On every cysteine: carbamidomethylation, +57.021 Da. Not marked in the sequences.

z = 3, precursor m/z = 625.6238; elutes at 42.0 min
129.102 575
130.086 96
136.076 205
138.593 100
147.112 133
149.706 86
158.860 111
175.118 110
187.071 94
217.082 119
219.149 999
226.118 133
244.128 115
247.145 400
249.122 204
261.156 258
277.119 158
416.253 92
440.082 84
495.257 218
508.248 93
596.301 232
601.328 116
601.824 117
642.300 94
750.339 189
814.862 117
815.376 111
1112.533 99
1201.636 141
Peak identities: 147.112 y1; 261.156 y2; 495.257 y4; 596.301 y5; 642.300 y11 2+; 750.339 y13 2+; 814.862 y14 2+; 247.145 b2; 129.102 y1-H2O; 130.086 y1-NH3; 244.128 y2-NH3; 219.149 a2; 187.071 int. EG; 217.082 int. ES; 249.122 int. FE-CO; 277.119 int. FE
Candidate peptides:
- VFESEGDSKNWTSFNK - 90%
Precursor mass error: +0.7 ppm; Share of listed intensity explained: 71%; Bonds covered: 7 of 15; Source protein: Phosphatidylserine decarboxylase (ASPBRDRAFT_49221, A0A1L9U396); Location: 142-157; Neutral mass: 1873.850 Da; Order taken from the database: V1-F2, S4-E5, G6-W11, S13-F14

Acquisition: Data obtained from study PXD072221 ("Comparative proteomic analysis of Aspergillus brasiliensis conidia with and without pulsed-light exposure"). Sample species: Aspergillus brasiliensis CBS 101740. Recorded for this sample: strain: CBS 101740; material: conidia; treatment: pulsed light; dose: 1.24 J/cm2. The protease used was trypsin. Instrument = Q Exactive HF.